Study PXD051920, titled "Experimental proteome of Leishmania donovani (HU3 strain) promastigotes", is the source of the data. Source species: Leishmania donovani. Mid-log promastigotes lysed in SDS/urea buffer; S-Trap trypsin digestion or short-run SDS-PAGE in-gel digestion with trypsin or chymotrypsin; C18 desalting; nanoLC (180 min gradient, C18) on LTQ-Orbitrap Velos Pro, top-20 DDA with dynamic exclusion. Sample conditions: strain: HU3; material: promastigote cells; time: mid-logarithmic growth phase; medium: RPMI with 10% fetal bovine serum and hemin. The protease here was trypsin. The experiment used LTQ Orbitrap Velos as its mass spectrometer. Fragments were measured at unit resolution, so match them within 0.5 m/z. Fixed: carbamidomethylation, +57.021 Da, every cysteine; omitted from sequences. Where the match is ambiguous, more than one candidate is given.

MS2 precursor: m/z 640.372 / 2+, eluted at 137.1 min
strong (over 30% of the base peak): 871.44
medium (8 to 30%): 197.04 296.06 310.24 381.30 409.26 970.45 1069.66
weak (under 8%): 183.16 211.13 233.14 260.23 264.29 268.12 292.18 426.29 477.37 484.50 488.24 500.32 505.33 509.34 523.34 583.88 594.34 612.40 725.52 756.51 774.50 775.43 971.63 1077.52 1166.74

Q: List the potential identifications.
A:
#1 LPVVPYSTYIK (99%)

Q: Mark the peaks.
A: 183.16 a2; 211.13 b2; 260.23 y2; 292.18 b3-H2O; 310.24 b3; 381.30 a4; 409.26 b4; 594.34 y5-NH3; 871.44 y7; 970.45 y8; 971.63 y8 M+1; 1069.66 y9

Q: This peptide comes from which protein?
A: Uncharacterized protein (CGC21_7605, A0A3Q8IQ29), residues 20 to 30; number of other genes with the same peptide: 1.

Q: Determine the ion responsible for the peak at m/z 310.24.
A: mz=310.24; ion=b3; description=the first 3 residues (LPV), charge 1+

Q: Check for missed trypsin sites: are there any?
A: No missed cleavages.